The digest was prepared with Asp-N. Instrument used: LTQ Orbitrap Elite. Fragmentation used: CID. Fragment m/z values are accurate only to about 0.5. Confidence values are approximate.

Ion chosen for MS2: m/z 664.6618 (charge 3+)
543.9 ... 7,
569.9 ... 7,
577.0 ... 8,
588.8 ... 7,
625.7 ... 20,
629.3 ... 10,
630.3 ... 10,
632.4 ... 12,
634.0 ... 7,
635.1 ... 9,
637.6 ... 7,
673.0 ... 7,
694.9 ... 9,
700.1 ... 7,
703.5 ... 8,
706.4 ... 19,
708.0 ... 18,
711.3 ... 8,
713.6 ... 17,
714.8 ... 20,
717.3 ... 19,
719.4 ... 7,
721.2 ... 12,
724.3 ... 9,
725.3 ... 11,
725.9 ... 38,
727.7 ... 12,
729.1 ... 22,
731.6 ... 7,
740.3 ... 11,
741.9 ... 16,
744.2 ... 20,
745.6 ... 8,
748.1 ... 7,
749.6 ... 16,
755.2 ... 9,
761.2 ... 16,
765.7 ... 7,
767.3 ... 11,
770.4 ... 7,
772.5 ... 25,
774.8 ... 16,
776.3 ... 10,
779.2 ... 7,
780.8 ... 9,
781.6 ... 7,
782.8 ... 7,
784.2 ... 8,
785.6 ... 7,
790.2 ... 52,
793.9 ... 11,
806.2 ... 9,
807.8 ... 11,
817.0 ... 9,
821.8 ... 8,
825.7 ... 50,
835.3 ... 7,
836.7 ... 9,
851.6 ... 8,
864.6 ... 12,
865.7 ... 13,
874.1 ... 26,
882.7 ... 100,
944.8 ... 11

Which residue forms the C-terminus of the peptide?
Lysine (K)

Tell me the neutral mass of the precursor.
1990.964 Da. Working: subtract the proton mass 1.00728 from the m/z, then multiply by 3.

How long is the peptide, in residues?
Length: 18 residues.

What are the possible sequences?
DLNAEEAYSHLTTPVFGK
Match probability: 0.99

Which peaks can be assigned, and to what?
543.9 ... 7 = y10^2+,
569.9 ... 7 = ?,
577.0 ... 8 = ?,
588.8 ... 7 = ?,
625.7 ... 20 = ?,
629.3 ... 10 = ?,
630.3 ... 10 = ?,
632.4 ... 12 = ?,
634.0 ... 7 = ?,
635.1 ... 9 = ?,
637.6 ... 7 = ?,
673.0 ... 7 = b12^2+,
694.9 ... 9 = ?,
700.1 ... 7 = ?,
703.5 ... 8 = ?,
706.4 ... 19 = ?,
708.0 ... 18 = ?,
711.3 ... 8 = ?,
713.6 ... 17 = ?,
714.8 ... 20 = ?,
717.3 ... 19 = ?,
719.4 ... 7 = ?,
721.2 ... 12 = ?,
724.3 ... 9 = ?,
725.3 ... 11 = b7-H2O or y13^2+,
725.9 ... 38 = ?,
727.7 ... 12 = ?,
729.1 ... 22 = ?,
731.6 ... 7 = ?,
740.3 ... 11 = ?,
741.9 ... 16 = ?,
744.2 ... 20 = ?,
745.6 ... 8 = ?,
748.1 ... 7 = ?,
749.6 ... 16 = ?,
755.2 ... 9 = ?,
761.2 ... 16 = ?,
765.7 ... 7 = ?,
767.3 ... 11 = ?,
770.4 ... 7 = ?,
772.5 ... 25 = ?,
774.8 ... 16 = ?,
776.3 ... 10 = ?,
779.2 ... 7 = ?,
780.8 ... 9 = ?,
781.6 ... 7 = ?,
782.8 ... 7 = ?,
784.2 ... 8 = ?,
785.6 ... 7 = ?,
790.2 ... 52 = y14^2+,
793.9 ... 11 = ?,
806.2 ... 9 = ?,
807.8 ... 11 = ?,
817.0 ... 9 = ?,
821.8 ... 8 = ?,
825.7 ... 50 = y15^2+,
835.3 ... 7 = ?,
836.7 ... 9 = ?,
851.6 ... 8 = ?,
864.6 ... 12 = ?,
865.7 ... 13 = ?,
874.1 ... 26 = ?,
882.7 ... 100 = y16^2+,
944.8 ... 11 = ?

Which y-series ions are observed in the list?
y10, y14, y15 and y16.

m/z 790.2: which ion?
That peak, m/z 790.2, is y14^2+: the last 14 residues (EEAYSHLTTPVFGK), charge 2+.

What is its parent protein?
Lanosterol 14-alpha demethylase erg11 (erg11, Q09736), residues 96 to 113.

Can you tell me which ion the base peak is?
m/z 882.7 corresponds to y16^2+, i.e. the last 16 residues (NAEEAYSHLTTPVFGK), charge 2+.